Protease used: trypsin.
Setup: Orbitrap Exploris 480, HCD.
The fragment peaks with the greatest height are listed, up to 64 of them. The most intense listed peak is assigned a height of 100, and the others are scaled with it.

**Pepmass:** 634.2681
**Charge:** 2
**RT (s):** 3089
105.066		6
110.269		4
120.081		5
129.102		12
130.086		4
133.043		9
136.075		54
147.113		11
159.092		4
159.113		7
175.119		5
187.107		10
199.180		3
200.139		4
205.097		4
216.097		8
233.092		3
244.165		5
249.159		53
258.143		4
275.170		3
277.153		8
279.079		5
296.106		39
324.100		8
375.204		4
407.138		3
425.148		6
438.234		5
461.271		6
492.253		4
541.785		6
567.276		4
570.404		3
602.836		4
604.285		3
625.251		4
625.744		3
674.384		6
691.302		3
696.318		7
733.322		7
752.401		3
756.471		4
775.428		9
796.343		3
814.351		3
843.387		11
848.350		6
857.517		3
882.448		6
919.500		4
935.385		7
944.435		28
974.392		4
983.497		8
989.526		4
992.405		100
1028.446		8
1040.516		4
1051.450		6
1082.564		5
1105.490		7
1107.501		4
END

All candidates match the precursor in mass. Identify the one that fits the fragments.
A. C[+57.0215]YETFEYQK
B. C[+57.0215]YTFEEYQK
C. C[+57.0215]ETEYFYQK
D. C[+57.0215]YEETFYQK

Option B. The b and y ion matches total 7 for A, 10 for B, 4 for C and 6 for D.

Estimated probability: 99%
Identified fragments:
147.113 y1
275.170 y2
438.234 y3
567.276 y4
696.318 y5
843.387 y6
944.435 y7
1107.501 y8
324.100 b2
425.148 b3
129.102 y1-H2O
130.086 y1-NH3
258.143 y2-NH3
407.138 b3-H2O
133.043 a1
296.106 a2
120.081 imm(F)
136.075 imm(Y)
Likely co-fragmented peptide: YIGSDENWER, 2+, precursor 634.78. Ions: y1 175.119, b2 277.153, y4 604.285, y5 733.322, y6 848.350, y7 935.385, y8 992.405, y9 1105.490